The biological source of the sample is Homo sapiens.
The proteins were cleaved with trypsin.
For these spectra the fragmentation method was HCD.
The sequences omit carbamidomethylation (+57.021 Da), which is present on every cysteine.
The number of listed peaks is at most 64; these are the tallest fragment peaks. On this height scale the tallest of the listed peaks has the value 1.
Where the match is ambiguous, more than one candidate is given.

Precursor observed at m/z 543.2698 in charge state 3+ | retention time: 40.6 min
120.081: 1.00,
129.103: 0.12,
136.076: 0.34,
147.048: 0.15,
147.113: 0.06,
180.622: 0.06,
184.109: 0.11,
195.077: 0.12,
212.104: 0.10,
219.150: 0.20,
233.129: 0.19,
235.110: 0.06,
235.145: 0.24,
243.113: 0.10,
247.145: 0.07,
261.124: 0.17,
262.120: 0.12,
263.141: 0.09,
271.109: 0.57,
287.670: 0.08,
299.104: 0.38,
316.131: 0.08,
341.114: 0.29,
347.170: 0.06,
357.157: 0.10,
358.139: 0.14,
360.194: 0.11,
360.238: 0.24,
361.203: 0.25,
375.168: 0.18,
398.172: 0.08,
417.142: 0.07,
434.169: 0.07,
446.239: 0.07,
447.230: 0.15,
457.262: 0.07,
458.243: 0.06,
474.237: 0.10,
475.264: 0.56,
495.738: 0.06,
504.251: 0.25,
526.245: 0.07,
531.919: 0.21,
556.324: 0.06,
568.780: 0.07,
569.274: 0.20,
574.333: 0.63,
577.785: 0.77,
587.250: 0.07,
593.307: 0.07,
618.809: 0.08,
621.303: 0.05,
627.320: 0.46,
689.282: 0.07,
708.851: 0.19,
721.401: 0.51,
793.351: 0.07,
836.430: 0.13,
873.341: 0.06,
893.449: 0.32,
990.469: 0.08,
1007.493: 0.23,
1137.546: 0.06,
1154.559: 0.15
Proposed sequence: NPYVFNGDFVDRGK (prob. 0.99)
PTMs: none | Molecular formula: C74H106N20O22 | Calculated monoisotopic mass: 1626.7791 Da | Error: +5.2 ppm | Share of listed intensity explained: 80% | Backbone bonds with an ion: 11 of 13 | Protein match: Serine/threonine-protein phosphatase with EF-hands 1 (PPEF1, O14829) | Residues: 194-207 | Protein's organism: Homo sapiens
Fragment assignments:
120.081 F immonium
129.103 y1-H2O
136.076 Y immonium
147.113 y1
180.622 y3++
184.109 a2
195.077 b2-NH3
212.104 b2
219.150 internal-VF-CO
233.129 internal-PY-CO
235.145 internal-YV-CO
247.145 internal-VF
261.124 internal-PY
262.120 internal-FN
263.141 internal-YV
287.670 y5++
347.170 a3
357.157 b3-H2O
358.139 b3-NH3
360.194 internal-PYV
360.238 y3
361.203 y6++
375.168 b3
434.169 internal-FNGD
446.239 a4
447.230 y8++
474.237 b4
475.264 y4
495.738 y9-NH3++
504.251 y9++
556.324 y5-H2O
568.780 y10-H2O++
569.274 y10-NH3++
574.333 y5
577.785 y10++
593.307 a5
618.809 y11-NH3++
621.303 b5
627.320 y11++
708.851 y12++
721.401 y6
836.430 y7
893.449 y8
990.469 y9-NH3
1007.493 y9
1137.546 y10-NH3
1154.559 y10